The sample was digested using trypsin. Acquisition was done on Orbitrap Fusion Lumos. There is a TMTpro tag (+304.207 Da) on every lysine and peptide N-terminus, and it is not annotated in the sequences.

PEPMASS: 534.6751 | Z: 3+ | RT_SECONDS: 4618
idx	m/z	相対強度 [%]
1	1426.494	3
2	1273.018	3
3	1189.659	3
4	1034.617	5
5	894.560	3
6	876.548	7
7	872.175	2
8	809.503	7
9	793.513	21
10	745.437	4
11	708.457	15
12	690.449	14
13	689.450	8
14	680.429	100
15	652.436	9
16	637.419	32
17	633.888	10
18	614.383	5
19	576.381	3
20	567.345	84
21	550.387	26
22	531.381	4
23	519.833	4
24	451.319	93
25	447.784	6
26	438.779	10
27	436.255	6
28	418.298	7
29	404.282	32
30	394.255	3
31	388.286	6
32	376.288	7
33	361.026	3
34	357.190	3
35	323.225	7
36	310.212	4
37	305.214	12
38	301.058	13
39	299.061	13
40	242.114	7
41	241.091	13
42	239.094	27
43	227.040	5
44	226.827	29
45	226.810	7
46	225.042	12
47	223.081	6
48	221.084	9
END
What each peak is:
y1+ +K 451.32
y2+ +V 550.39
y3+ +S 637.42
y4+ +A 708.46
y5+ +T 809.50
b1+ +V 404.28
b2+ +Y 567.35
b3+ +I 680.43
b4+ +I 793.51
b5+ +T 894.56
y4-H2O+ 690.45
b5-H2O+ 876.55
b7-H2O+ 1034.62
a1+ 376.29
a3+ 652.44
tag ion 305.21
Matches:
  VYIITASVK, probability 0.98
PTMs: only the fixed ones | Chemical formula: C63[13C]14H130N12[15N]4O19 | Intensity explained: 66% | Bond coverage: 8 of 8 | Protein match: Putative haloacid dehalogenase-like hydrolase (Bd0205, Q6MR89) | Position in protein: 128-136 | Protein's organism: Bdellovibrio bacteriovorus | Precursor neutral mass: 1601.003 Da